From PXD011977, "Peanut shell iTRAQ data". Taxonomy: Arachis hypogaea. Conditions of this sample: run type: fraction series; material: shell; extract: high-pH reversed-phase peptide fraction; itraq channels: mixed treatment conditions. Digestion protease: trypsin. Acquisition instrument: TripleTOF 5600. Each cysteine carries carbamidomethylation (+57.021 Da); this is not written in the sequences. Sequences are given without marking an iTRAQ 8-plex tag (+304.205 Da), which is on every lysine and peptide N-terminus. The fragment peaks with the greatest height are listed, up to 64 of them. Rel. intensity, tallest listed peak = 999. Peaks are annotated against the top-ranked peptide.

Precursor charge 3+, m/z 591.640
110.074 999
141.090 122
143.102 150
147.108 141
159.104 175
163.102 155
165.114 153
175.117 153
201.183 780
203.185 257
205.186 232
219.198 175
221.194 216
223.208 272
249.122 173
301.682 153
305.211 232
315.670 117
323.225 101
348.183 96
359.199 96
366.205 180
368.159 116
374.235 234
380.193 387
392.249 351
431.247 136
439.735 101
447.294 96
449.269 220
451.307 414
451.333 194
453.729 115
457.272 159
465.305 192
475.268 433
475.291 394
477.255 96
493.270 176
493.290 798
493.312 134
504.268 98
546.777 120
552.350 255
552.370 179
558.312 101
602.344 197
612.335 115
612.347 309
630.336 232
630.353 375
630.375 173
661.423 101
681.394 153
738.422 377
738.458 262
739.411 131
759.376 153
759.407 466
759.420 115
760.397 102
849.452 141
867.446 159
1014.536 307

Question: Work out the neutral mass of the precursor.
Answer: Multiplying (m/z − 1.00728) by 3 gives a neutral mass of 1771.898 Da.

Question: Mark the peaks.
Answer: 552.370: y2+ +TK; 738.422: y4+ +GE; 1014.536: y6+ +FE; 392.249: b1+ +S; 493.290: b2+ +T; 630.353: b3+ +H; 759.407: b4+ +E; 380.193: b4++; 453.729: b5++ +F; 546.777: b7++ +EG; 849.452: y5-H2O+; 475.291: b2-H2O+; 612.335: b3-H2O+; 465.305: a2+; 368.159: int(THE); 110.074: H immonium; 305.211: whole tag

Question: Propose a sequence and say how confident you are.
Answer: STHEFEGETK (near certain, 99%)

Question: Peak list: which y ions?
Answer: y2, y4 and y6.

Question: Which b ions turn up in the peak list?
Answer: b1, b2, b3, b4, b5 and b7.

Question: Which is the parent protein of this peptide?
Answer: MBD domain-containing protein (Ahy_B01g055378, A0A445AW10), residues 318 to 327.

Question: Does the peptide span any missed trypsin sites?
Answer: Zero.